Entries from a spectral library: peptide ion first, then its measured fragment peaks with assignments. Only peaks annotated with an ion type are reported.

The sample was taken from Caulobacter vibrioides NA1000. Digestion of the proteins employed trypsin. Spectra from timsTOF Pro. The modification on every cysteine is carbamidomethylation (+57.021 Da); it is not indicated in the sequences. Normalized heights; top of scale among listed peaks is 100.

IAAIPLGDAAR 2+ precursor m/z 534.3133
229.127 <1.44%> "y2-NH3"
256.165 <11.41%> "b3"
317.190 <2.09%> "y3"
341.253 <4.54%> "a4"
369.251 <2.19%> "b4"
383.191 <1.09%> "internal PLGD"
489.243 <9.06%> "y5"
525.270 <1.78%> "internal PLGDAA"
602.329 <3.29%> "y6"
681.367 <1.77%> "y7-H2O"
682.355 <3.09%> "y7-NH3"
699.379 <100.00%> "y7"
812.460 <2.73%> "y8"
883.500 <5.26%> "y9"
954.538 <4.09%> "y10"
Probability correct: 99%